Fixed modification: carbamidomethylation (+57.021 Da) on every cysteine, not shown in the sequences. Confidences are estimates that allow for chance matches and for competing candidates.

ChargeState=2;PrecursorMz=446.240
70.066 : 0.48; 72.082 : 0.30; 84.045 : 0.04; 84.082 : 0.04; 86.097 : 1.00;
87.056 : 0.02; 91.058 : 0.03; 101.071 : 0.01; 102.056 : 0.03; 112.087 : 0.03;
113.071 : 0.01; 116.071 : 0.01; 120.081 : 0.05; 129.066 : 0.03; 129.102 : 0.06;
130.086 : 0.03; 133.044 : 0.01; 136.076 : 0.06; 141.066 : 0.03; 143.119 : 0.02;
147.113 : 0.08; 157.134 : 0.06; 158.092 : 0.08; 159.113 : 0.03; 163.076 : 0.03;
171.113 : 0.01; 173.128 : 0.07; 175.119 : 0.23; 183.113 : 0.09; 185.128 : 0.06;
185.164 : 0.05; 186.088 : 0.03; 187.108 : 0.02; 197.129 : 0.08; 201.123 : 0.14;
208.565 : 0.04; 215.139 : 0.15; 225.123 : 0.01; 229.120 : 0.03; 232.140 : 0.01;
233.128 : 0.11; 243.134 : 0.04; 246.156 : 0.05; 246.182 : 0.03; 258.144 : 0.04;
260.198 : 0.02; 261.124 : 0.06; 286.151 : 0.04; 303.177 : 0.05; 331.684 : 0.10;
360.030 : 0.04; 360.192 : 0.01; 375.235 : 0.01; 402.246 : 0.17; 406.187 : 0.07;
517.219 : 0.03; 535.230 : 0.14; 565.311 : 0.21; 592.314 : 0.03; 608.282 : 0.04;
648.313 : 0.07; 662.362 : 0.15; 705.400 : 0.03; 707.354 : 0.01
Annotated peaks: 175.119 (y1), 246.156 (y2), 303.177 (y3), 608.282 (y6), 707.354 (y7), 185.128 (b2), 158.092 (y1-17), 286.151 (y3-17), 157.134 (a2), 258.144 (internal AVS), 72.082 (imm V), 86.097 (imm L/I), 112.087 (imm R-17)
Top candidate: LAVSSMGAR (good); or LDPYVQR at M+1 (speculative)
More than one sequence is compatible with the scan.
Molecular formula: C36H66N12O12S | Monoisotopic mass: 890.4644 Da | Share of listed intensity explained: 38% | Backbone bonds with an ion: 5 of 8 | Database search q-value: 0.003 | Neutral mass: 890.465 Da

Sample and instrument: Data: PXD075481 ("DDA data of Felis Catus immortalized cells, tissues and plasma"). Sample source (organism): Felis catus. Proteolysis was carried out with trypsin. Precursors were fragmented using HCD; instrument: Q Exactive HF.